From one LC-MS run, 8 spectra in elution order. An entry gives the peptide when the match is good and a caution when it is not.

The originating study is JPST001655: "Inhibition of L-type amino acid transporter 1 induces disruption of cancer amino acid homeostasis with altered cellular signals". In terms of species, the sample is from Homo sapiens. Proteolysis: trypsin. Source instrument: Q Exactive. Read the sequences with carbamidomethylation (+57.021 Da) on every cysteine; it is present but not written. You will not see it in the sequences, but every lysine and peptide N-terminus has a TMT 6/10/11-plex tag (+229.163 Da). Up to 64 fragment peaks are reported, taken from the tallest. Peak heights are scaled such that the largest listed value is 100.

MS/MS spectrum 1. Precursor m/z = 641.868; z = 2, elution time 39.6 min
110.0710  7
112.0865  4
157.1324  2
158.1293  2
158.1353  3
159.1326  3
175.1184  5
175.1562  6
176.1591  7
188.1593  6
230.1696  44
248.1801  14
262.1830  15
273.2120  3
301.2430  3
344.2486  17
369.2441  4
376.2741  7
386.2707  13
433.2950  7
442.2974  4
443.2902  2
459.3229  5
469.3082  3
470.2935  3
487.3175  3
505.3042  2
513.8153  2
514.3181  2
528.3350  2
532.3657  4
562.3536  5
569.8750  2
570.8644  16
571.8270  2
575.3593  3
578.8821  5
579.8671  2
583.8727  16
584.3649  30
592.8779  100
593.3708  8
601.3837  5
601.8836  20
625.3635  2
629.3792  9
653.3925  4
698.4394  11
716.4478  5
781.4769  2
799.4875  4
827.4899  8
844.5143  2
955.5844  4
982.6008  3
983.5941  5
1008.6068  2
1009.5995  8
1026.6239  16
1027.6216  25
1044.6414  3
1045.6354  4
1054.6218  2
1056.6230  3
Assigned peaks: 376.2741 = y1 +K, 433.2950 = y2 +G, 532.3657 = y3 +V, 386.2707 = b1 +R, 487.3175 = b2 +T, 584.3649 = b3 +P, 601.3837 = y4-H3PO4, 698.4394 = y5-H3PO4, 799.4875 = y6-H3PO4, 469.3082 = b2-H2O, 470.2935 = b2-NH3, 653.3925 = b4-H3PO4, 459.3229 = a2, 592.8779 = p-H3PO4^2+, 112.0865 = R-NH3 immonium, 230.1696 = cleaved tag
Proposed peptide: RTPS[+79.9663]VGK, 0.98
Modified residues: phosphorylation on S4
Bond coverage: 6 of 6
From protein: Proliferation marker protein Ki-67 (MKI67, P46013)

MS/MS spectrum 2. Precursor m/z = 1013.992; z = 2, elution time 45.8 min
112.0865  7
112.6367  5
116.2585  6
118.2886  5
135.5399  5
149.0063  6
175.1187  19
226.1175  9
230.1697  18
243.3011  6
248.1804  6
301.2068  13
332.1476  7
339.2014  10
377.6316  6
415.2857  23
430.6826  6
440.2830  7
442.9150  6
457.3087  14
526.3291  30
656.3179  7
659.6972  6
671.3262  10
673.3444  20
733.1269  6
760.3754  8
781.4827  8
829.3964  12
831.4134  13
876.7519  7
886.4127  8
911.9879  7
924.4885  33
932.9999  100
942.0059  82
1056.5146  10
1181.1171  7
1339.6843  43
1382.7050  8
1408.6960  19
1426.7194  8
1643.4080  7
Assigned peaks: 175.1187 = y1 +R, 673.3444 = y5, 760.3754 = y6 +S, 831.4134 = y7 +A, 301.2068 = b1 +A, 457.3087 = b2 +R, 656.3179 = y5-NH3, 1339.6843 = y13-CH4SO, 440.2830 = b2-NH3, 526.3291 = b3-H3PO4, 339.2014 = internal PQL, 112.0865 = R-NH3 immonium, 230.1697 = cleaved tag
Proposed peptide: ARS[+79.9663]PSVAAM[+15.9949]ASPQLCR, 0.80; or ARSPS[+79.9663]VAAM[+15.9949]ASPQLCR, 0.05
From protein: Isoform 2 of 3-mercaptopyruvate sulfurtransferase (MPST, P25325-2)

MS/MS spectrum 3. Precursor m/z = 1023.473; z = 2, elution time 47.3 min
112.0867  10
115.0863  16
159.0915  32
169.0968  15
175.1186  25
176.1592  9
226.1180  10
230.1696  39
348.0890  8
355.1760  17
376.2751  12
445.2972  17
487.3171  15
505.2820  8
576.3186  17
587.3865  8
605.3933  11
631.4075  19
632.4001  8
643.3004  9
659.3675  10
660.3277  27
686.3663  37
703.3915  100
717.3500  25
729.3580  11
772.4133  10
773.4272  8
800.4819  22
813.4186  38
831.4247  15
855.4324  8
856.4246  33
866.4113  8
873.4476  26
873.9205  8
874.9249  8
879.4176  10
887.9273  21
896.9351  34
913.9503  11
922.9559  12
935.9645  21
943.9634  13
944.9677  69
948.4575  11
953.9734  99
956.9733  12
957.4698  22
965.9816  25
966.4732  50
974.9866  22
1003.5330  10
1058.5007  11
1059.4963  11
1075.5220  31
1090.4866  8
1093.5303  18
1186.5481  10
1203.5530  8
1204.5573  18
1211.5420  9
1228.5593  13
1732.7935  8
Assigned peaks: 175.1186 = y1 +R, 660.3277 = y5, 873.4476 = y7 +GR, 487.3171 = b2 +TR, 703.3915 = b4 +TD, 643.3004 = y5-NH3, 856.4246 = y7-NH3, 686.3663 = b4-NH3, 772.4133 = b5-H2O, 1075.5220 = b8-H3PO4, 355.1760 = internal PAW, 112.0867 = R-NH3 immonium, 159.0915 = W immonium, 230.1696 = cleaved tag
Proposed peptide: TRTDSTS[+79.9663]DGRPAWMR, 0.80

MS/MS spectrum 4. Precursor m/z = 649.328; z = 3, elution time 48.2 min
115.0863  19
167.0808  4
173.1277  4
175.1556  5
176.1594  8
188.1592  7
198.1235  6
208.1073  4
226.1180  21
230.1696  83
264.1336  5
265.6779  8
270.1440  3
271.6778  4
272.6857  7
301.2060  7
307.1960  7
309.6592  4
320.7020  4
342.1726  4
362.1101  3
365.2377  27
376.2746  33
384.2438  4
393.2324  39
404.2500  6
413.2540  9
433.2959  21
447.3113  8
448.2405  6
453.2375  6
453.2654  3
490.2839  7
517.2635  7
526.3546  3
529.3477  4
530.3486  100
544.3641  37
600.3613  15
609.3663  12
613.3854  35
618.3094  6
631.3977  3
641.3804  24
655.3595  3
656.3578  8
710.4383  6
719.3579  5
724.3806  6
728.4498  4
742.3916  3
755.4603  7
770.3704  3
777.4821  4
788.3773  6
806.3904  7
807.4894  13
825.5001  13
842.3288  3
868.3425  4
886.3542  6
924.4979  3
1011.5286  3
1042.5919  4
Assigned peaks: 376.2746 = y1 +K, 433.2959 = y2 +G, 530.3486 = y3 +P, 265.6779 = y3^2+, 755.4603 = y5 +PQ, 301.2060 = b1 +A, 448.2405 = b2 +M[+15.9949], 641.3804 = y4-NH3, 384.2438 = b2-CH4SO, 517.2635 = b3-H3PO4, 618.3094 = b4-H3PO4, 719.3579 = b5-H3PO4, 806.3904 = b6-H3PO4, 886.3542 = b6-H2O, 230.1696 = cleaved tag
Proposed peptide: AM[+15.9949]S[+79.9663]TTSISSPQPGK, 0.75; or AM[+15.9949]ST[+79.9663]TSISSPQPGK, 0.20
From protein: Drebrin-like protein (DBNL, Q9UJU6)

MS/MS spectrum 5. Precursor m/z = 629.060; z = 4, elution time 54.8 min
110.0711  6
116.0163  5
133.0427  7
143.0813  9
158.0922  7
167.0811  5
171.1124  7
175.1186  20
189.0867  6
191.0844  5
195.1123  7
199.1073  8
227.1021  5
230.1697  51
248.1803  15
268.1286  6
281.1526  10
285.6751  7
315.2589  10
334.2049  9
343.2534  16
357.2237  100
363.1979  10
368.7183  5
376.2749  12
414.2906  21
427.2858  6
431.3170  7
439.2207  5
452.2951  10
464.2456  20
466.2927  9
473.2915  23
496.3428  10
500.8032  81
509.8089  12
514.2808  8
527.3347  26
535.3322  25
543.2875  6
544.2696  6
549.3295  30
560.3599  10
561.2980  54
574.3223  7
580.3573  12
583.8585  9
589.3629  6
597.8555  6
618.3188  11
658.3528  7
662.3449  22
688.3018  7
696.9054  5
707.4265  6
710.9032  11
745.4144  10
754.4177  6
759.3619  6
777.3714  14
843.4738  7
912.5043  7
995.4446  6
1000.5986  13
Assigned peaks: 175.1186 = y1 +R, 363.1979 = y3 +ST, 464.2456 = y4 +T, 561.2980 = y5 +P, 281.1526 = y5^2+, 662.3449 = y6 +T, 777.3714 = y7 +D, 995.4446 = y9 +SM, 343.2534 = b1 +I, 414.2906 = b2 +A, 574.3223 = b3 +C, 466.2927 = b4^2+ +K, 158.0922 = y1-NH3, 543.2875 = y5-H2O, 544.2696 = y5-NH3, 759.3619 = y7-H2O, 1000.5986 = b5-H3PO4, 500.8032 = b5-H3PO4^2+, 549.3295 = b6-H3PO4^2+, 597.8555 = b7-H3PO4^2+, 710.9032 = b9-H3PO4^2+, 754.4177 = b10-H3PO4^2+, 315.2589 = a1, 171.1124 = internal TP-CO, 189.0867 = internal TS, 195.1123 = internal PP, 199.1073 = internal TP, 227.1021 = internal PE, 133.0427 = C(cam) immonium, 230.1697 = cleaved tag
Proposed peptide: IACKS[+79.9663]PPPESMDTPTSTR, 0.99
Modified residues: phosphorylation on S5
Bond coverage: 11 of 17
From protein: Proliferation marker protein Ki-67 (MKI67, P46013)

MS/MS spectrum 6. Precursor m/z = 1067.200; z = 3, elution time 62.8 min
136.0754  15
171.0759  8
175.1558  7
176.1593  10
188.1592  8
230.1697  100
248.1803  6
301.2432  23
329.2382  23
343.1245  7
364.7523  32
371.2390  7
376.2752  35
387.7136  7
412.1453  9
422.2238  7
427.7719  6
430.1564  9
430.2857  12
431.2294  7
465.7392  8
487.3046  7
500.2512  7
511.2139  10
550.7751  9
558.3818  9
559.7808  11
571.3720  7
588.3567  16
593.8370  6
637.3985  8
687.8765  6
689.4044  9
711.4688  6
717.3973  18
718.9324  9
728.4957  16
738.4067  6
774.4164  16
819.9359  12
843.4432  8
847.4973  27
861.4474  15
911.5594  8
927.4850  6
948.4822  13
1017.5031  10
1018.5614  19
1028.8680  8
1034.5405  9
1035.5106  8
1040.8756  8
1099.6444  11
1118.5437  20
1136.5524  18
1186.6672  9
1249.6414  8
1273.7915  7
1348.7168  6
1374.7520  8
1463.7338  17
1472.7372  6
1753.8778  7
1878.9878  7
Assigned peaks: 376.2752 = y1 +K, 728.4957 = y4 +PVR, 364.7523 = y4^2+, 1472.7372 = y12, 329.2382 = b1 +V, 430.2857 = b2 +T, 487.3046 = b3 +G, 588.3567 = b4 +T, 717.3973 = b5 +E, 774.4164 = b6 +G, 861.4474 = b7 +S, 948.4822 = b8 +S, 1035.5106 = b9 +S, 1136.5524 = b10 +T, 1249.6414 = b11 +L, 1348.7168 = b12 +V, 1463.7338 = b13 +D, 711.4688 = y4-NH3, 427.7719 = y6-H3PO4^2+, 911.5594 = y7-H3PO4, 1099.6444 = y9-H3PO4, 1186.6672 = y10-H3PO4, 593.8370 = y10-H3PO4^2+, 1374.7520 = y12-H3PO4, 687.8765 = y12-H3PO4^2+, 738.4067 = y13-H3PO4^2+, 819.9359 = y14-H3PO4^2+, 1753.8778 = y15-H3PO4, 843.4432 = b7-H2O, 1017.5031 = b9-H2O, 1118.5437 = b10-H2O, 301.2432 = a1, 689.4044 = a5, 1034.5405 = p-H3PO4^3+, 136.0754 = Y immonium, 230.1697 = cleaved tag
Proposed peptide: VTGTEGSSSTLVDYTSTSSTGGS[+79.9663]PVRK, 0.98
Modified residues: phosphorylation on S23
Bond coverage: 16 of 26
From protein: E3 ubiquitin-protein ligase RBBP6 (RBBP6, Q7Z6E9)

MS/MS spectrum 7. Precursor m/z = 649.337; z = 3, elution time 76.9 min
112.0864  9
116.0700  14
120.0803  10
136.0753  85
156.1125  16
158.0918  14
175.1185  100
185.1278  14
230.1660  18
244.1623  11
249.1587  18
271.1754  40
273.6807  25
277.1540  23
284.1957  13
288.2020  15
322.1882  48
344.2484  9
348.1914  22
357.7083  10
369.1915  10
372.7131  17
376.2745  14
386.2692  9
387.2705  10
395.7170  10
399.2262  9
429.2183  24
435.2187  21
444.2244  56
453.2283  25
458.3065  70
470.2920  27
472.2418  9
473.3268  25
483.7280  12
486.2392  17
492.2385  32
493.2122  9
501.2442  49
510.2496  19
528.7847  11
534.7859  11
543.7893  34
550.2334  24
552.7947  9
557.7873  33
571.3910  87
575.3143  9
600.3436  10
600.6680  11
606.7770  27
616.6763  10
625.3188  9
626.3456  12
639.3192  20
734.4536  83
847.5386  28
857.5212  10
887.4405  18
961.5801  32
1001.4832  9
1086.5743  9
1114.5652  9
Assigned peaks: 175.1185 = y1 +R, 288.2020 = y2 +L, 387.2705 = y3 +V, 458.3065 = y4 +A, 571.3910 = y5 +L, 734.4536 = y6 +Y, 847.5386 = y7 +L, 961.5801 = y8 +N, 386.2692 = b1 +R, 244.1623 = b2^2+ +T, 493.2122 = b6^2+, 550.2334 = b7^2+ +N, 606.7770 = b8^2+ +L, 158.0918 = y1-NH3, 271.1754 = y2-NH3, 470.2920 = b2-NH3, 322.1882 = b4-H3PO4^2+, 887.4405 = b6-H3PO4, 444.2244 = b6-H3PO4^2+, 1001.4832 = b7-H3PO4, 501.2442 = b7-H3PO4^2+, 1114.5652 = b8-H3PO4, 557.7873 = b8-H3PO4^2+, 639.3192 = b9-H3PO4^2+, 616.6763 = p-H3PO4^3+, 185.1278 = internal LA, 249.1587 = internal LY-CO, 277.1540 = internal LY, 284.1957 = internal LAV, 348.1914 = internal YLA, 112.0864 = R-NH3 immonium, 136.0753 = Y immonium
Proposed peptide: RTSS[+79.9663]EDNLYLAVLR, 0.80; or RTS[+79.9663]SEDNLYLAVLR, 0.20
From protein: Isoform 4 of Plectin (PLEC, Q15149-4)

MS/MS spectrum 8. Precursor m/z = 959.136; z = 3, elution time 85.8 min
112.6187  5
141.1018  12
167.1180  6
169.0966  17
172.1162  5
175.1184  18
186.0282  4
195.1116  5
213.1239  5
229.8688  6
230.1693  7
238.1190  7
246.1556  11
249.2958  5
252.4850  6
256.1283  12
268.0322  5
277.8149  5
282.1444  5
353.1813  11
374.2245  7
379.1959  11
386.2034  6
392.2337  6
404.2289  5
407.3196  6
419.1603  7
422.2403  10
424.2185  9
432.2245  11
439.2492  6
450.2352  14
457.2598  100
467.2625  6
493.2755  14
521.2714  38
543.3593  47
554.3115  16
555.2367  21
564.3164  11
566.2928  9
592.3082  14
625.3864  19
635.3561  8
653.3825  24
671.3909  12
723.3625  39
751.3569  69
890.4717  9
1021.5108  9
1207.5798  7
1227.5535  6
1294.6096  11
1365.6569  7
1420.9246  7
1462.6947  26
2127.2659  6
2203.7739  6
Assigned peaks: 175.1184 = y1 +R, 246.1556 = y2 +A, 543.3593 = y5 +ALL, 890.4717 = y8 +TMD, 1021.5108 = y9 +M, 1207.5798 = y11 +GE, 1294.6096 = y12 +S, 1365.6569 = y13 +A, 1462.6947 = y14 +P, 374.2245 = b2 +SG, 555.2367 = b3 +T[+79.9663], 751.3569 = b5 +PV, 457.2598 = b3-H3PO4, 554.3115 = b4-H3PO4, 653.3825 = b5-H3PO4, 723.3625 = a5, 141.1018 = internal AP-CO, 167.1180 = internal PP-CO, 169.0966 = internal AP, 195.1116 = internal PP, 238.1190 = internal PSA-H2O, 256.1283 = internal PSA, 282.1444 = internal PPS, 353.1813 = internal PPSA, 379.1959 = internal PPPS, 419.1603 = internal GEMT, 424.2185 = internal PPSAA, 450.2352 = internal PPPSA, 521.2714 = internal PPPSAA, 230.1693 = cleaved tag
Proposed peptide: SGT[+79.9663]PVPPPSAAAAPASGEMTMDALLAR, 0.95
Modified residues: phosphorylation on T3
Bond coverage: 12 of 26
From protein: Ankyrin repeat and LEM domain-containing protein 2 (ANKLE2, Q86XL3)